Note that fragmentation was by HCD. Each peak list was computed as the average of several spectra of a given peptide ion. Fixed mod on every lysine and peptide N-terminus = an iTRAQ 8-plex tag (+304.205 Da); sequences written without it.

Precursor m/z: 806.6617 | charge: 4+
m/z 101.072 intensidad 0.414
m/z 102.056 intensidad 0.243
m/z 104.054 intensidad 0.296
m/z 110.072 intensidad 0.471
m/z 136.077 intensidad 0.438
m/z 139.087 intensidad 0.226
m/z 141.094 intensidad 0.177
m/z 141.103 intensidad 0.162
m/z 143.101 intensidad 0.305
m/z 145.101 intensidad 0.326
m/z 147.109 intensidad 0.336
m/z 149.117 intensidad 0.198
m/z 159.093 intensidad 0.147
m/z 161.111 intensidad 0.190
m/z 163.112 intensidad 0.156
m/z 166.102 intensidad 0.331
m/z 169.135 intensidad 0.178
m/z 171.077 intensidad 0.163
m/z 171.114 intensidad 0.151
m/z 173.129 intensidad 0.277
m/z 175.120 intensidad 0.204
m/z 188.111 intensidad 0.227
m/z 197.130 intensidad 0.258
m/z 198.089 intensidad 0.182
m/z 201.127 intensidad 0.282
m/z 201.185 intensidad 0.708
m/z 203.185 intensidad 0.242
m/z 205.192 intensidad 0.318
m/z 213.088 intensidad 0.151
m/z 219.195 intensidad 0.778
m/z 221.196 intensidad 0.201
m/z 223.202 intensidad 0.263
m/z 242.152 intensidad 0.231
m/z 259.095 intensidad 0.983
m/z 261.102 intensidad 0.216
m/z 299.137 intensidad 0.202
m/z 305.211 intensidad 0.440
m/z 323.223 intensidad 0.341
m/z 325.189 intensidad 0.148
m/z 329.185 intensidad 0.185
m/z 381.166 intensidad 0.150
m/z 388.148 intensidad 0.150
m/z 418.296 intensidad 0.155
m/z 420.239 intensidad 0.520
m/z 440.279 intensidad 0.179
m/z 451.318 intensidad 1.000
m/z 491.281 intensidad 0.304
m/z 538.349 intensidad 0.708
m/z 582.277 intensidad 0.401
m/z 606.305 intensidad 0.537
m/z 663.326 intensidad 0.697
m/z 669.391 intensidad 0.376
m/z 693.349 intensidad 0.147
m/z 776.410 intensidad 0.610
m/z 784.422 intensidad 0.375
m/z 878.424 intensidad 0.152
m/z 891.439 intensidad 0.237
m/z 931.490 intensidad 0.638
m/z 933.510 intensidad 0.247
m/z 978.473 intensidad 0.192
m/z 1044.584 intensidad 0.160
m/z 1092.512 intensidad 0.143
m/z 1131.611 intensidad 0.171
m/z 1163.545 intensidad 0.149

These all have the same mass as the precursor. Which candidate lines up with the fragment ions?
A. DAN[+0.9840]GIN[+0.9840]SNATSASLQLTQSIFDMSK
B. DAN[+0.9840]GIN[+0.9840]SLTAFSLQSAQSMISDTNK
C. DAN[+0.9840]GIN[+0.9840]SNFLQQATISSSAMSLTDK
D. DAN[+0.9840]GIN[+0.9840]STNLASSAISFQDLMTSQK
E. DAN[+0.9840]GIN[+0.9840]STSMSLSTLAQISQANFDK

DAN[+0.9840]GIN[+0.9840]SNATSASLQLTQSIFDMSK, labeled A. How many b and y ions match? 16 for A, 8 for B, 9 for C, 8 for D and 8 for E.

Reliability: 95%
Matched peaks:
101.072,imm(Q)
104.054,imm(M)
305.211,intact tag
329.185,internal SLQ
388.148,internal N[+0.9840]SNA
420.239,b1
451.318,y1
491.281,b2
538.349,y2
606.305,b3
663.326,b4
669.391,y3
776.410,b5
784.422,y4
891.439,b6
931.490,y5
978.473,b7
1044.584,y6
1092.512,b8
1131.611,y7
1163.545,b9